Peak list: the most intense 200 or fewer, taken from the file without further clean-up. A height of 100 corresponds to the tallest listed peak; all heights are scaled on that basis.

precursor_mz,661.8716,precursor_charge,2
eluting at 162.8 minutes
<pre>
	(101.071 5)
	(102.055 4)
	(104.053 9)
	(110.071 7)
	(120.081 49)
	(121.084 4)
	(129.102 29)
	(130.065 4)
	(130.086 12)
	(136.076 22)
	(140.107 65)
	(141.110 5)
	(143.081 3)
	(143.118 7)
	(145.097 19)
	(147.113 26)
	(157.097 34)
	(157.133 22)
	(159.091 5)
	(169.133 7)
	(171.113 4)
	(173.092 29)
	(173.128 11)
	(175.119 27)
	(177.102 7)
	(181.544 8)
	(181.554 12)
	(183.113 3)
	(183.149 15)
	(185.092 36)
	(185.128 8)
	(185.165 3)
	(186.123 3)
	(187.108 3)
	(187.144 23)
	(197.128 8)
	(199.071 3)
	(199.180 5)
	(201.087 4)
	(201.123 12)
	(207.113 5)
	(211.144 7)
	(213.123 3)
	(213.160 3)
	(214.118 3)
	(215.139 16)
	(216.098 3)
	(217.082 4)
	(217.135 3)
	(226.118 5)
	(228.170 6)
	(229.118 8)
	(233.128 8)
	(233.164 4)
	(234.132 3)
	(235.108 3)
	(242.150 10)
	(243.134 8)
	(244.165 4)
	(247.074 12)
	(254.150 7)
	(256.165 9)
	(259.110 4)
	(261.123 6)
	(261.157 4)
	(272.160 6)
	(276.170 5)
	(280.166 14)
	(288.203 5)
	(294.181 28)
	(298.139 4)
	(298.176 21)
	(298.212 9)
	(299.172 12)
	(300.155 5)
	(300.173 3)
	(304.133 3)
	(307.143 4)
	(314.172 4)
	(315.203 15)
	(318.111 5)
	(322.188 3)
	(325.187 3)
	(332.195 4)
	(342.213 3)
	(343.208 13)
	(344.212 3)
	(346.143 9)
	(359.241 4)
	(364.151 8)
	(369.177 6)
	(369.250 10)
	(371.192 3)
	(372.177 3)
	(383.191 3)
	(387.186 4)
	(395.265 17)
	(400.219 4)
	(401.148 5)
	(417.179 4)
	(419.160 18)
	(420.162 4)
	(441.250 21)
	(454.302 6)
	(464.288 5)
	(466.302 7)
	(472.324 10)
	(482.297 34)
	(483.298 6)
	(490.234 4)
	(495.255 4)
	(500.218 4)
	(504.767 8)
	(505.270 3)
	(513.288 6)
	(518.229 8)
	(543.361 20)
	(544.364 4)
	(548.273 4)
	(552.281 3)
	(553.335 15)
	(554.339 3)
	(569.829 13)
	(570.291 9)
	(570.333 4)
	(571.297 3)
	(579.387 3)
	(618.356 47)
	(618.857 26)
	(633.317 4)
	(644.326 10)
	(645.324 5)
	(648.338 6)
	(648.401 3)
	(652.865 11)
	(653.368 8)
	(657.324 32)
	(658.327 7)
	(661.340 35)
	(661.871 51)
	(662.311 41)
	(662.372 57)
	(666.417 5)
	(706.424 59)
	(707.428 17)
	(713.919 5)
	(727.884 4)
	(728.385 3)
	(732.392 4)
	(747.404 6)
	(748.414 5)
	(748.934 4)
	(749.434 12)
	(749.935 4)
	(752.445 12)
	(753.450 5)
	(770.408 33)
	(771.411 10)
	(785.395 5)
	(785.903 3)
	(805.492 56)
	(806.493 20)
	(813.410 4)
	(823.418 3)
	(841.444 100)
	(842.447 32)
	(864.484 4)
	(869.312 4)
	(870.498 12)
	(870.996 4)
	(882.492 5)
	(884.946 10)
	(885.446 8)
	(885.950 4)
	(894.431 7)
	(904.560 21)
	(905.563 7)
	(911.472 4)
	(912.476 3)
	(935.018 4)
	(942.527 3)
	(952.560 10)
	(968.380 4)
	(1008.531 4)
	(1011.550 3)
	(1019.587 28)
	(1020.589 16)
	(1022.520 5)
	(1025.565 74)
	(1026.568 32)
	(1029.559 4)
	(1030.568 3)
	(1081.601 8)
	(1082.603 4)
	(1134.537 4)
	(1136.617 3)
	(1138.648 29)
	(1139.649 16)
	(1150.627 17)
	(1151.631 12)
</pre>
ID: SPLK[Propionyl]ALSEFFK [very likely, 90%]
Formula: C64H99N13O17 | Calculated mass: 1321.7282 Da | Precursor error: +0.3 ppm | Backbone bonds with an ion: 10 of 10 | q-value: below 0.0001
Ions assigned: 102.06 immonium E; 120.08 immonium F; 121.08 immonium F 13C; 129.10 y1-H2O; 130.09 y1-NH3; 147.11 y1; 157.10 a2; 157.13 int. AL-CO; 173.13 int. LS-CO; 183.11 int. LS-H2O; 183.15 int. PL-CO; 185.09 b2; 185.13 int. AL; 199.07 int. SE-H2O; 201.12 int. LS; 211.14 int. PL; 217.08 int. SE; 228.17 int. K[Propionyl]A-CO; 254.15 int. ALS-H2O; 256.17 int. K[Propionyl]A; 272.16 int. ALS; 276.17 y2-H2O; 280.17 b3-H2O; 294.18 y2; 298.18 b3; 298.21 int. LK[Propionyl]; 364.15 int. SEF; 369.25 int. LK[Propionyl]A; 395.27 int. PLK[Propionyl]; 441.25 y3; 454.30 a4; 464.29 b4-H2O; 466.30 int. PLK[Propionyl]A; 482.30 b4; 483.30 b4 13C; 513.29 y8 2+; 552.28 y4-H2O; 553.34 b5; 554.34 b5 13C; 569.83 y9 2+; 570.29 y4; 570.33 y9 2+ 13C; 571.30 y4 13C; 579.39 int. PLK[Propionyl]AL; 618.36 y10 2+; 618.86 y10 2+ 13C; 648.40 b6-H2O; 652.87 p-H2O 2+; 653.37 p-H2O 2+ 13C; 657.32 y5; 658.33 y5 13C; 661.87 p 2+; 662.37 p 2+ 13C; 666.42 b6; 770.41 y6; 771.41 y6 13C; 841.44 y7; 842.45 y7 13C; 864.48 b8-H2O; 882.49 b8; 1008.53 y8-NH3; 1011.55 b9-H2O; 1025.57 y8; 1026.57 y8 13C; 1029.56 b9; 1030.57 b9 13C; 1138.65 y9; 1139.65 y9 13C

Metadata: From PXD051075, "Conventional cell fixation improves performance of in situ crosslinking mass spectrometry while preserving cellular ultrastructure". Organisms in this study: Escherichia coli and Homo sapiens. Sample details: strain: A549; material: cells; treatment: no fixation; dose: 1 mM labeling reagent; time: 30 min labeling; medium: Ham's F-12K with 10% FBS. The proteins had been digested by trypsin. MS instrument: Orbitrap Eclipse | fragmentation: HCD.